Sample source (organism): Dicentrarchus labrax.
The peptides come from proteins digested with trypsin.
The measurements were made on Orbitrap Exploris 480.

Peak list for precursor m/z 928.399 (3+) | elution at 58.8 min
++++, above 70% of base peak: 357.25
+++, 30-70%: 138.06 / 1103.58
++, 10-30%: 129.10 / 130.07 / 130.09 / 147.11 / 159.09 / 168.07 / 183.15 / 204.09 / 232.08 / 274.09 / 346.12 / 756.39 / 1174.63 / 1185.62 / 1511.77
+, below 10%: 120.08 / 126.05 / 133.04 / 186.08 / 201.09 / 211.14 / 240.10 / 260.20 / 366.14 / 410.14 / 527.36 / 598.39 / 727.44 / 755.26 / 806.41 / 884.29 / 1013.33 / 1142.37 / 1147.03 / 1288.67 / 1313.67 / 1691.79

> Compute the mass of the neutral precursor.
2782.175 Da; that is (m/z − 1.00728) times 3.

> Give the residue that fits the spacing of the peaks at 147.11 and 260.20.
The spacing comes out at 113.09. That corresponds to leucine or isoleucine (L/I), residue mass 113.08.

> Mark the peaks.
147.11: y1+ +K; 260.20: y2+ +L; 357.25: y3+ +P; 527.36: y5+ +GI; 598.39: y6+ +A; 727.44: y7+ +E; 1185.62: y11+; 1313.67: y12+ +Q; 410.14: b3+ +FDM(ox); 755.26: b6+ +SEE; 884.29: b7+ +E; 1013.33: b8+ +E; 1142.37: b9+ +E; 129.10: y1-H2O+; 130.09: y1-NH3+; 183.15: IP-CO internal; 201.09: EA internal; 211.14: IP internal; 120.08: Imm-F

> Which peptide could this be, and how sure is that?
* FDM(ox)SEEEEEAEQQDNTQEAGIPLK | 99%

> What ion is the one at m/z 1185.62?
mz=1185.62; ion=y11+; description=the last 11 residues (DNTQEAGIPLK), charge 1+

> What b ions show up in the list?
b3, b6, b7, b8 and b9.